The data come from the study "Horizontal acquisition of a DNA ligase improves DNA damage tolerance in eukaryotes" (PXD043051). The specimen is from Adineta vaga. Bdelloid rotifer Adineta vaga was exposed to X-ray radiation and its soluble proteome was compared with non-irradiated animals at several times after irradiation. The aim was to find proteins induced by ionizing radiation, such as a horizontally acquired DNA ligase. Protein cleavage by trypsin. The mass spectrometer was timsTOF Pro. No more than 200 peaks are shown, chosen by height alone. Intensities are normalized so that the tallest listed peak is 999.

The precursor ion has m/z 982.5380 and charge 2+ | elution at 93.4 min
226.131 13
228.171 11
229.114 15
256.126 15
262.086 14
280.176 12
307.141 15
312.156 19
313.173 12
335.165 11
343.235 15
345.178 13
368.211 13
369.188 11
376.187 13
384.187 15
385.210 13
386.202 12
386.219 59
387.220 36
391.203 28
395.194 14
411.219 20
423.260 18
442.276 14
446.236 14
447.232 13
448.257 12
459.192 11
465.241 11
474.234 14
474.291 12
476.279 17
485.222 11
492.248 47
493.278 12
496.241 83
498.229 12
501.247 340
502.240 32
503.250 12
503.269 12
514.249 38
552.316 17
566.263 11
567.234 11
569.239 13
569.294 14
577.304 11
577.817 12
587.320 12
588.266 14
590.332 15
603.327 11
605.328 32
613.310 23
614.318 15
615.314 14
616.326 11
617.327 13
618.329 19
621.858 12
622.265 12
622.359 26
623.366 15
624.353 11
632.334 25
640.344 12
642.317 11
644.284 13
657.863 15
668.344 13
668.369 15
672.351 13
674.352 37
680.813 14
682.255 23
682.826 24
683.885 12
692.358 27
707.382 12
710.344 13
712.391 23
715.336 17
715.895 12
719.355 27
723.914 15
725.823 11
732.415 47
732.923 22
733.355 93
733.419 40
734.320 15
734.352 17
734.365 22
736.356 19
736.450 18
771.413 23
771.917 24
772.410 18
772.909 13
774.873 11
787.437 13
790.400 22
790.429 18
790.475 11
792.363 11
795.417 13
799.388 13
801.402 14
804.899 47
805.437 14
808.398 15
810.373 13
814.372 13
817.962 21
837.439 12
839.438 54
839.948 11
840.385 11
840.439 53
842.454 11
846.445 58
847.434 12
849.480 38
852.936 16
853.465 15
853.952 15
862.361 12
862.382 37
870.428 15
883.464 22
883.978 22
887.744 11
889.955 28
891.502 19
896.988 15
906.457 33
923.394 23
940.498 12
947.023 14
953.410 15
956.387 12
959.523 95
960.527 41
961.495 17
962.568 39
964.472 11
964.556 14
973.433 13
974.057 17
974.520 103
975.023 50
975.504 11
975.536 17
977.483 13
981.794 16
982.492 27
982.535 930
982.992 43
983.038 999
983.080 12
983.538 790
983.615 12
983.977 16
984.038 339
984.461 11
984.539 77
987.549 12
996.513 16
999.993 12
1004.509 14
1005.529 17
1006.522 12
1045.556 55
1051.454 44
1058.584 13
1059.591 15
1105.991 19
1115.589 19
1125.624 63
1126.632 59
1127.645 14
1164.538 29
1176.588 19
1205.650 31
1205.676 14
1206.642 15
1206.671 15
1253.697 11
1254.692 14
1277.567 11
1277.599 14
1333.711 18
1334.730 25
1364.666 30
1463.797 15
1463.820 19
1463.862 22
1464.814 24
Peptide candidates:
  AKWDPLQYLNLAQYLK [very high]
Modifications: none
Theoretical neutral mass: 1963.0567 Da
Intensity explained: 56%
Cleavages seen: 13 of 15
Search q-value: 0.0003
Fragment matches:
423.260  y3
622.359  y5
849.480  y7
962.568  y8
1125.624  y9
1253.697  y10
683.885  y11 2+
1463.820  y12
732.415  y12 2+
947.023  y15 2+
386.219  b3
501.247  b4
839.438  b7
1115.589  b9
615.314  b10 2+
707.382  b12 2+
771.413  b13 2+
852.936  b14 2+
605.328  y5-NH3
723.914  y12-NH3 2+
368.211  b3-H2O
369.188  b3-NH3
982.535  precursor 2+
623.366  y5 13C
732.923  y12 2+ 13C
771.917  b13 2+ 13C
840.439  b7 13C
983.038  precursor 2+ 13C
983.538  precursor 2+ 13C2
984.038  precursor 2+ 13C3
1126.632  y9 13C
1127.645  y9 13C2
1254.692  y10 13C
1464.814  y12 13C